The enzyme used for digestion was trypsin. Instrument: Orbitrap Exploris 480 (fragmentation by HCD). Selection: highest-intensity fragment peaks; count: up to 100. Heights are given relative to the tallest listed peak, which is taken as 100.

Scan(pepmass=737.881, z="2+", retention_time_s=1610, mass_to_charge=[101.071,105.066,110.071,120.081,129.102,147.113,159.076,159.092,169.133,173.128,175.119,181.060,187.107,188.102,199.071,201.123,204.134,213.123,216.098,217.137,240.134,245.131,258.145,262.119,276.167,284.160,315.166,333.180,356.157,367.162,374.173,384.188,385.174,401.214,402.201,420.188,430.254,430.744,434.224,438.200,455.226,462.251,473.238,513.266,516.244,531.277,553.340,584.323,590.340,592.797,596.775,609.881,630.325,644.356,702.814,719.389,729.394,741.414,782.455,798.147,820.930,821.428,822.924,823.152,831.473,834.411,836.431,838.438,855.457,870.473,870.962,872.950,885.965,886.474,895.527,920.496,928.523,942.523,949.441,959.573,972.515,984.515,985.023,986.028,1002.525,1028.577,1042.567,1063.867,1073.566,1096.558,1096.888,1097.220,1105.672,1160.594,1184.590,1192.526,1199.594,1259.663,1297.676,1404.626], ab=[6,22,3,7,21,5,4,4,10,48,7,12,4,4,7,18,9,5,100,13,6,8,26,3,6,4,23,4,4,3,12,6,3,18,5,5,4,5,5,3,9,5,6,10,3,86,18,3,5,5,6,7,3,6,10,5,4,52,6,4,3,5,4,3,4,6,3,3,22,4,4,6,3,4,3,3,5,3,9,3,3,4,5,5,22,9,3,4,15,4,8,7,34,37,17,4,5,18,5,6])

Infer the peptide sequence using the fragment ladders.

A precursor at m/z 737.881 with charge 2+ means a neutral mass of 1473.747 Da.

y series from the C-terminal end, starting value H2O + H+ (19.018):
y1 147.113: +128.095 = K
y2 204.134: +57.021 = G
y3 333.180: +129.046 = E
y4 434.224: +101.044 = T
y5 531.277: +97.053 = P
y6 644.356: +113.079 = L/I
y7 741.414: +97.058 = P
y8 855.457: +114.043 = N
y9 1002.525: +147.068 = F
y10 1073.566: +71.041 = A
y11 1160.594: +87.028 = S
y12 1259.663: +99.069 = V
Remaining mass between the last y ion and MH+: 215.09 = a mass that would fit N + T, or Q + S

b-ion ladder, read starting at the N-terminus, from a single proton (1.007):
b2 216.098: +215.091 = a mass that would fit N + T, or Q + S
b3 315.166: +99.068 = V
b4 402.201: +87.035 = S
b5 473.238: +71.037 = A

Partial sequence: (215.091 Da)VSAFNPLPTEGK. Read L as L or I.

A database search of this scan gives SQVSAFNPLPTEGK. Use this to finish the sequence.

The gap of 215.091 is SQ, calculated 215.091.
The whole peptide comes to 1473.746 Da, against 1473.747 measured.

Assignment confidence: 0.99
Explained peaks:
m/z 101.071: immonium Q
m/z 120.081: immonium F
m/z 129.102: y1-H2O
m/z 147.113: y1
m/z 159.076: internal-SA
m/z 187.107: y2-NH3
m/z 188.102: a2
m/z 199.071: b2-NH3
m/z 204.134: y2
m/z 216.098: b2
m/z 240.134: internal-VSA-H2O
m/z 258.145: internal-VSA
m/z 262.119: internal-FN
m/z 315.166: b3
m/z 333.180: y3
m/z 384.188: b4-H2O
m/z 385.174: b4-NH3
m/z 402.201: b4
m/z 420.188: internal-SAFN
m/z 434.224: y4
m/z 455.226: b5-H2O
m/z 473.238: b5
m/z 513.266: y5-H2O
m/z 531.277: y5
m/z 644.356: y6
m/z 741.414: y7
m/z 838.438: y8-NH3
m/z 855.457: y8
m/z 984.515: y9-H2O
m/z 1002.525: y9
m/z 1073.566: y10
m/z 1160.594: y11
m/z 1259.663: y12